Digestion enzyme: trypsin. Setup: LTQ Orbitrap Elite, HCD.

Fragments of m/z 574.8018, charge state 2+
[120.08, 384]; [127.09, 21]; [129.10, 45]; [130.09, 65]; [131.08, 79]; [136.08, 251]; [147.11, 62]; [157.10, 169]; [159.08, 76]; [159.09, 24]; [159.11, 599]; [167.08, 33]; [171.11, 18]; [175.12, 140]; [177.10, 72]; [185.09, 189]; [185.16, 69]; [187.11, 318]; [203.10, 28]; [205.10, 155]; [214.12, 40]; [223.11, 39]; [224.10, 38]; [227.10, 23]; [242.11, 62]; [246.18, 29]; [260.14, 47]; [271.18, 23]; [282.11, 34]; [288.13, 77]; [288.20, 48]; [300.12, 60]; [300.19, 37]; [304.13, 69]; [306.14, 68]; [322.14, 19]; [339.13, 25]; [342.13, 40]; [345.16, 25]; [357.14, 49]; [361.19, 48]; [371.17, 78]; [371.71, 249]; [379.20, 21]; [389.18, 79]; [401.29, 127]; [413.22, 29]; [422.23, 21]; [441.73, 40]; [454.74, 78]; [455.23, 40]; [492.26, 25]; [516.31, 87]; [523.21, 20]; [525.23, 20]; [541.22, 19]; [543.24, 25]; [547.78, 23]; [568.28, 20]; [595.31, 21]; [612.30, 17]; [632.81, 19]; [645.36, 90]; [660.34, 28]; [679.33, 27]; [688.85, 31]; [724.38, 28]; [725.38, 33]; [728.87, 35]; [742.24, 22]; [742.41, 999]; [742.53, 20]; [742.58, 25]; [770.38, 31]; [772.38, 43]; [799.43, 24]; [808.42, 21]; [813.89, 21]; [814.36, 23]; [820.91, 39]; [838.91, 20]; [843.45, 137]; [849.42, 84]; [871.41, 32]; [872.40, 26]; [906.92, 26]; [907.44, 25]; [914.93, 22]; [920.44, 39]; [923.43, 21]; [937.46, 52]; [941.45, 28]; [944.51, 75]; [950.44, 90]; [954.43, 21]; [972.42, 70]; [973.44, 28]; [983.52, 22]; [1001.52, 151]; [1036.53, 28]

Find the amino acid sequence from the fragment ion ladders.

The precursor appears at m/z 574.8018 with charge 2+; its neutral mass is 1147.589 Da.

Reading the y ions from the C-terminus, with water plus a proton (19.018) as the start:
y1 175.12: +156.10 = R
y2 288.20: +113.08 = L/I
y3 401.29: +113.09 = L/I
y4 516.31: +115.02 = D
y5 645.36: +129.05 = E
y6 742.41: +97.05 = P
y7 843.45: +101.04 = T
y8 944.51: +101.06 = T
y9 1001.52: +57.01 = G
From the final y ion to the full peptide (MH+): 147.08 = F

The b ions, taken from the N-terminus, build up from a proton (1.007):
b2 205.10: +204.09 = tentatively F + G, order unknown
b3 306.14: +101.04 = T

FGTTPEDILR, calculated mass 1147.587 Da, is the peptide that was matched. Note that the steps do not separate L from I.

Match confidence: 0.99
Assignments: 175.12 -> y1, 288.20 -> y2, 401.29 -> y3, 516.31 -> y4, 645.36 -> y5, 742.41 -> y6, 371.71 -> y6++, 843.45 -> y7, 422.23 -> y7++, 944.51 -> y8, 1001.52 -> y9, 205.10 -> b2, 306.14 -> b3, 271.18 -> y2-NH3, 725.38 -> y6-NH3, 413.22 -> y7-H2O++, 983.52 -> y9-H2O, 492.26 -> y9-H2O++, 288.13 -> b3-H2O, 389.18 -> b4-H2O, 177.10 -> a2, 131.08 -> internal GT-CO, 159.08 -> internal GT, 185.09 -> internal TT-H2O, 203.10 -> internal TT, 227.10 -> internal PE, 342.13 -> internal PED, 120.08 -> F immonium